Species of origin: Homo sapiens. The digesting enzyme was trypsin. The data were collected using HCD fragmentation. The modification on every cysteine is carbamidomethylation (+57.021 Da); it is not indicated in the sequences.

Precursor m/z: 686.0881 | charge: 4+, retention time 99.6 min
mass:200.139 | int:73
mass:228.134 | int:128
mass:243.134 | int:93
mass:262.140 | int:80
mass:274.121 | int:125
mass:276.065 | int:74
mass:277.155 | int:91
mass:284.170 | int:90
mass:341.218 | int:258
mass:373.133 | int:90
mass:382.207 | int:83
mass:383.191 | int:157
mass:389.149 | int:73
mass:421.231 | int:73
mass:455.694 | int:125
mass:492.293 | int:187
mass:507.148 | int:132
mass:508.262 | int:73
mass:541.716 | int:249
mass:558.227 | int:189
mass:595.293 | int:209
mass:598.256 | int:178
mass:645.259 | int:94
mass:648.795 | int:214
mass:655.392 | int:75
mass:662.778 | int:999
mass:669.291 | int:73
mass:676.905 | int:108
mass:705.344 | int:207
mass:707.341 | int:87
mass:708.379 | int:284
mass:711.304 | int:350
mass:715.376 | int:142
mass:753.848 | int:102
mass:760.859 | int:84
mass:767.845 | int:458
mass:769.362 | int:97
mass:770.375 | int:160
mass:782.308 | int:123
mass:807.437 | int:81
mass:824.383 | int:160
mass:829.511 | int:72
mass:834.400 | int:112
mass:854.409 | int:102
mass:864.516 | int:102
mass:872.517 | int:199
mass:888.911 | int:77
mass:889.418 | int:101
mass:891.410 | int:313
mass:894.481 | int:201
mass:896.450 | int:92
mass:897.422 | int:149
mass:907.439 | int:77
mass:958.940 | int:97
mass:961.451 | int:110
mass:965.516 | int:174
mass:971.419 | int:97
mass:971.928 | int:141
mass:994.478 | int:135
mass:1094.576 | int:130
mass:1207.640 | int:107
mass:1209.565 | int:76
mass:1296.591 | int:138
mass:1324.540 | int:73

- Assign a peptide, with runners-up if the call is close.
  RGDNDSHQGDLEPILEASVLSSHHK [0.99]

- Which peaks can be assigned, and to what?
  internal-LE 243.134 | y2 284.170 | y3 421.231 | b8²⁺ 455.694 | y4 508.262 | b10²⁺ 541.716 | b5 558.227 | y5 595.293 | b11²⁺ 598.256 | b6 645.259 | b12²⁺ 662.778 | y6 708.379 | b13²⁺ 711.304 | b14²⁺ 767.845 | b7 782.308 | y7 807.437 | b15²⁺ 824.383 | b16²⁺ 888.911 | b16²⁺ 13C 889.418 | y8 894.481 | b18-H2O²⁺ 958.940 | y9 965.516 | y11 1207.640 | b12 1324.540

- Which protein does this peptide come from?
  Adiponectin receptor protein 2 (ADIPOR2, Q86V24), residues 32 to 56.